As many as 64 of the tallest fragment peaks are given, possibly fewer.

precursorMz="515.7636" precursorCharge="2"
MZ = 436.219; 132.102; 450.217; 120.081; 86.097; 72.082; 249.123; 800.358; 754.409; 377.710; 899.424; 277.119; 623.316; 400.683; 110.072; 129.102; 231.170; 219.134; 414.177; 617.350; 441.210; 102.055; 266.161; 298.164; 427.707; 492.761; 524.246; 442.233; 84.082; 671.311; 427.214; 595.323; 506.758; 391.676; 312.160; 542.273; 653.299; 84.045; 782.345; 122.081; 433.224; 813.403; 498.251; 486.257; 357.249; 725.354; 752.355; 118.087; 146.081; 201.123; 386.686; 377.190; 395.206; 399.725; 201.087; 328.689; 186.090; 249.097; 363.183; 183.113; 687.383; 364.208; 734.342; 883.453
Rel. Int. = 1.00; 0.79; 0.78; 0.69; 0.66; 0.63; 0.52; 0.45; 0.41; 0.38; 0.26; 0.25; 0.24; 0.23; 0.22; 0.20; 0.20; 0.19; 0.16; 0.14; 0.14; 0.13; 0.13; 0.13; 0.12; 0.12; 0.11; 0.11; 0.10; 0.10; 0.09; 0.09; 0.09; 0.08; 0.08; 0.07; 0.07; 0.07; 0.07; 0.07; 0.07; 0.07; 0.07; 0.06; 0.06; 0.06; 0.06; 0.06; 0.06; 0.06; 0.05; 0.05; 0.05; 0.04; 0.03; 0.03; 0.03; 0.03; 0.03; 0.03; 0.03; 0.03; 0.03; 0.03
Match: FEHKEEVL
P(correct): 99%
Other possibilities: none close
Modified residues: none; Elemental formula: C47H71N11O15; Calculated mass: 1029.5131 Da; Precursor mass error: -0.4 ppm; Explained intensity: 72%; Bond coverage: 7 of 7; Neutral mass: 1029.513 Da
Peak assignments: y1 132.102; y2 231.170; y5 617.350; y6 754.409; y6 2+ 377.710; y7 883.453; y7 2+ 442.233; b2 277.119; b3 414.177; b4 542.273; b5 671.311; b6 800.358; b6 2+ 400.683; b7 899.424; b7 2+ 450.217; y7-H2O 2+ 433.224; b5-H2O 653.299; b6-H2O 782.345; b6-H2O 2+ 391.676; b7-H2O 2+ 441.210; a2 249.123; p-H2O 2+ 506.758; int HK 266.161; int EHK-H2O 377.190; int EHK 395.206; int KEEV 486.257; int EHKE 524.246; immonium V 72.082; immonium E-H2O 84.045; immonium K-NH3 84.082; immonium L/I 86.097; immonium E 102.055; immonium H 110.072; immonium F 120.081

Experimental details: Source organism: Homo sapiens. Recorded for this sample: strain: HMy2.C1R transfected with HLA-B*40:02; material: B lymphoblastoid cells; extract: HLA class I-bound peptides (W6/32 immunoaffinity, acid elution). Peptides analyzed as is, no protease digest. The fragmentation method was HCD, and the measurements were made on Q Exactive.